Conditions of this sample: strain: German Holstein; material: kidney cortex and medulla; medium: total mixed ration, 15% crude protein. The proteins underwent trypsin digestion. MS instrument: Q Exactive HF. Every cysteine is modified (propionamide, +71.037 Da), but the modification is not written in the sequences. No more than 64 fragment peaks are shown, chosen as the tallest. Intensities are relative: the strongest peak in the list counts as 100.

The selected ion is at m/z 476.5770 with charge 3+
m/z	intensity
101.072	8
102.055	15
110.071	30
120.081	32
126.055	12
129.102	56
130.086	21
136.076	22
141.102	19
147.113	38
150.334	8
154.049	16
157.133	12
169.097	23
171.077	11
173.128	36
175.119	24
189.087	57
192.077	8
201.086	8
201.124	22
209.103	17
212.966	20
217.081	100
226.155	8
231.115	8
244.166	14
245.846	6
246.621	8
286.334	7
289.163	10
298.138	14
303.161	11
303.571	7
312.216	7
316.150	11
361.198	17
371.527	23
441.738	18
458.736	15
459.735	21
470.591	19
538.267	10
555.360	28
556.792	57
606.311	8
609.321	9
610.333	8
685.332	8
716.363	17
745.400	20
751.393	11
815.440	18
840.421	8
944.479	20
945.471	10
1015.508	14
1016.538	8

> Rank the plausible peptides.
SEVPAEVTHFSPK
Confidence: secure, 99%

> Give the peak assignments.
{"217.081": "b2", "189.087": "a2", "556.792": "y10++", "129.102": "y1-H2O", "147.113": "y1", "173.128": "internal VT-CO", "120.081": "imm F", "110.071": "imm H", "371.527": "y10+++", "169.097": "internal PA", "201.124": "internal VT", "130.086": "y1-NH3", "944.479": "y8", "141.102": "internal PA-CO", "815.440": "y7", "716.363": "y6", "102.055": "imm E", "244.166": "y2", "298.138": "b3-H2O", "1015.508": "y9", "316.150": "b3", "226.155": "y2-H2O", "201.086": "internal AE"}